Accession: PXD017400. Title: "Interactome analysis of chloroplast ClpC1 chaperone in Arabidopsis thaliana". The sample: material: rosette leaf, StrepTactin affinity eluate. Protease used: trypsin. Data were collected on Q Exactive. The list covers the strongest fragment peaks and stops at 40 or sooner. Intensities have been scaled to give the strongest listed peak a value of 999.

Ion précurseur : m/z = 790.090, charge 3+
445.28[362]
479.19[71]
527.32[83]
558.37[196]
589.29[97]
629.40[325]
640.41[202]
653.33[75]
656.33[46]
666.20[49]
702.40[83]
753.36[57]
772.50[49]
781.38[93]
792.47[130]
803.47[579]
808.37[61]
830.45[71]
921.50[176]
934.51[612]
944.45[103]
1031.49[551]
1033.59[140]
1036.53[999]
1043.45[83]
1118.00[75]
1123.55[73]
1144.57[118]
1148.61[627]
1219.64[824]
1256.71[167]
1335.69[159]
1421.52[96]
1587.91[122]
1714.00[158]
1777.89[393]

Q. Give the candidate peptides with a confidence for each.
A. KGIEVLYMVDAIDEYAIGQLK
Conf.: firm, 99%

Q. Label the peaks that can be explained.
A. y9 1036.53; b11 1219.64; b10 1148.61; b8 934.51; b7 803.47; y4 445.28; y6 629.40; b6 640.41; y5 558.37; y8 921.50; y12 1335.69; b9 1033.59; y7 792.47; b5 527.32

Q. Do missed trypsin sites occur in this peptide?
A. Number missed: 1, directly after K1.

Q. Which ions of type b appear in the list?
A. b5, b6, b7, b8, b9, b10 and b11.

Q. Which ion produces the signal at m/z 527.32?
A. m/z 527.32, ion b5, the first 5 residues (KGIEV), charge 1+.